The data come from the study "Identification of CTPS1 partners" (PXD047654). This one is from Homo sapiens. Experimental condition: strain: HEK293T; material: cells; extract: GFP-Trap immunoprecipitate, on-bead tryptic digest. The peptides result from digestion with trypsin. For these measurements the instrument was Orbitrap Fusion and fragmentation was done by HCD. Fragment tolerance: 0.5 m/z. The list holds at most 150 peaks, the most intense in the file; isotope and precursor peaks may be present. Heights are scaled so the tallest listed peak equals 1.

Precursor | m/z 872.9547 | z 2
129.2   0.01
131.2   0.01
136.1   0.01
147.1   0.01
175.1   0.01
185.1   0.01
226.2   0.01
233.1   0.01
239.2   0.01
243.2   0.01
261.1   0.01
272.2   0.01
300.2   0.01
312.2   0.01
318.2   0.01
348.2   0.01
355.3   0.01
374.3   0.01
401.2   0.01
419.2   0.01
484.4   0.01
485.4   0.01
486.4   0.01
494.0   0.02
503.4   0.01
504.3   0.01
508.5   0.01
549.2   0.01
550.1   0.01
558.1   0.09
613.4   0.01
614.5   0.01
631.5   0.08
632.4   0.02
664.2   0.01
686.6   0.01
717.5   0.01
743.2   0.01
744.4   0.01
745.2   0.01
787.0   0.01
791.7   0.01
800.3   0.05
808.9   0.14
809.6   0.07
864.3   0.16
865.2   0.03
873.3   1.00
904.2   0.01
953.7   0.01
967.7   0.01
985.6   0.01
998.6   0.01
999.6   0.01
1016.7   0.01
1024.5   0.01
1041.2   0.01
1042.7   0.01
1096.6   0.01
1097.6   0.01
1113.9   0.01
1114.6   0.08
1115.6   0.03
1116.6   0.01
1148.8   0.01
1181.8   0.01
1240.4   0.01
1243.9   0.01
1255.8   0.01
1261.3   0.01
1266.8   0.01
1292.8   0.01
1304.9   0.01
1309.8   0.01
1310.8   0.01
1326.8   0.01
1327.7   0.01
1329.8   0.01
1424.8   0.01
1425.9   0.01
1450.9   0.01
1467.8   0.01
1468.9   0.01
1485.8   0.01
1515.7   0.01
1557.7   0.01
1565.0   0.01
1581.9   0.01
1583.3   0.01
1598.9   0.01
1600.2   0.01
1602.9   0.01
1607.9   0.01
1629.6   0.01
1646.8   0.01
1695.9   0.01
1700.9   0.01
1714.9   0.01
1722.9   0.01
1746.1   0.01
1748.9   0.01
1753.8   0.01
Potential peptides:
1. EMGTPDVRIDTRLNK: secure, 99%
Formula: C72H125N23O25S; Calculated monoisotopic mass: 1743.8938 Da; Error: +0.6 ppm; Protein match: Large ribosomal subunit protein eL31 (RPL31, P62899); Taxon: Homo sapiens; Measured neutral mass: 1743.895 Da; Order not shown by the fragments: M2-T4, P5-V7, R8-I9, T11-R12, L13-K15
Matched peaks: 864.3 = parent-H2O++, 808.9 = y14++, 558.1 = y9++ or b10++, 631.5 = y5, 1114.6 = b10 or y9, 632.4 = y5 isotope, 686.6 = b12++, 1096.6 = b10-H2O, 1309.8 = y11-NH3, 614.5 = y5-NH3, 664.2 = y11++, 129.2 = y1-H2O, 999.6 = b9, 1310.8 = y11-NH3 isotope, 508.5 = y8++, 419.2 = b4, 401.2 = b4-H2O